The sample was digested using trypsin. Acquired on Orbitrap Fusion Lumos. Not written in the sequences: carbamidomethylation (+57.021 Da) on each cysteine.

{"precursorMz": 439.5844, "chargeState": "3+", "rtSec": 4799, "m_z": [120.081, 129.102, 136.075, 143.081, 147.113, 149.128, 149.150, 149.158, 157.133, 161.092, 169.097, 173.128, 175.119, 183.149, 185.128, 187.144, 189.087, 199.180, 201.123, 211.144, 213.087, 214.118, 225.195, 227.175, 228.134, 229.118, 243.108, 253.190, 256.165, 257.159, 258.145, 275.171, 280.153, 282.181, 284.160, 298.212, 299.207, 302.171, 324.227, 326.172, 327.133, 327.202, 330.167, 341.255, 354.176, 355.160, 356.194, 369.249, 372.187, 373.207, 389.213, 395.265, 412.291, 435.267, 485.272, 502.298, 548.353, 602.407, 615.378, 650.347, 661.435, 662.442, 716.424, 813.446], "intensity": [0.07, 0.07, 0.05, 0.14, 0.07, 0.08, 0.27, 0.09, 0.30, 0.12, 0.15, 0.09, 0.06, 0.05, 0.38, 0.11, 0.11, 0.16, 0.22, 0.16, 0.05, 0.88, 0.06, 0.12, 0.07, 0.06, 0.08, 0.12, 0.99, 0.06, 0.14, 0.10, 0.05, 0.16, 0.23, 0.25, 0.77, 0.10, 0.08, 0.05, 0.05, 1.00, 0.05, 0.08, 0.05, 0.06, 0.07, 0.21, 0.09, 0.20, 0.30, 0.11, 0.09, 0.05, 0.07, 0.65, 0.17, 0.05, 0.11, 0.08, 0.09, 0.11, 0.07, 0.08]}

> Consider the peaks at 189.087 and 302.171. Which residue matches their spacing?
The residue matching the gap of 113.084 is leucine or isoleucine (L/I), residue mass 113.084.

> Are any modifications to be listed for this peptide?
None to report.

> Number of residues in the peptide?
It contains 12 residues.

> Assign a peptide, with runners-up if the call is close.
TSIAIDTIINQK, 99%

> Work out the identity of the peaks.
147.113 is y1; 275.171 is y2; 389.213 is y3; 502.298 is y4; 615.378 is y5; 716.424 is y6; 189.087 is b2; 302.171 is b3; 373.207 is b4; 129.102 is y1-H2O; 257.159 is y2-H2O; 258.145 is y2-NH3; 372.187 is y3-NH3; 485.272 is y4-NH3; 813.446 is y7-H2O; 284.160 is b3-H2O; 161.092 is a2; 298.212 is int IAI; 330.167 is int IDT; 356.194 is int INQ

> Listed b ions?
b2, b3 and b4.

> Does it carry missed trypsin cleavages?
Missed cleavages: none.

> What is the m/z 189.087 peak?
The ion observed at m/z 189.087 is b2. It represents the first 2 residues (TS), charge 1+.